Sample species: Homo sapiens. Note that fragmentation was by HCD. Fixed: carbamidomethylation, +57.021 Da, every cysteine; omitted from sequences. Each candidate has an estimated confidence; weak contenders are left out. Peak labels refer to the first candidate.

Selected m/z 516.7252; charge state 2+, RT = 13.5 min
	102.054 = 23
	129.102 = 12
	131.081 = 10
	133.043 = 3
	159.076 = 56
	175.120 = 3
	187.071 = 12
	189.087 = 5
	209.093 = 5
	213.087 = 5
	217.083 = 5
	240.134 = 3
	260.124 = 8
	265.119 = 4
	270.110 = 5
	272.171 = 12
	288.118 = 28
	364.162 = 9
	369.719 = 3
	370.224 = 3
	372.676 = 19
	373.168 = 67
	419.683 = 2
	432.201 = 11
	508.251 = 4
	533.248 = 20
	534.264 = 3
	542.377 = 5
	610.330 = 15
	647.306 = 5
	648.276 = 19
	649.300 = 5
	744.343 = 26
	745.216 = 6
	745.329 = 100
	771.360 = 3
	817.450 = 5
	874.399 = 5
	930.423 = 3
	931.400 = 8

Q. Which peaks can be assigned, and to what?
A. 175.120 [y1] | 272.171 [y2] | 432.201 [y3] | 533.248 [y4] | 648.276 [y5] | 745.329 [y6] | 373.168 [y6 2+] | 931.400 [y8] | 159.076 [b2] | 288.118 [b3] | 364.162 [y6-H2O 2+] | 270.110 [b3-H2O] | 131.081 [a2] | 260.124 [a3] | 187.071 [int. GE] | 189.087 [int. N[Deamidated]T-CO] | 213.087 [int. PN[Deamidated]] | 217.083 [int. N[Deamidated]T] | 102.054 [imm E] | 133.043 [imm C(cam)]

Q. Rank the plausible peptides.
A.
1. TGEPN[Deamidated]TCPR - firm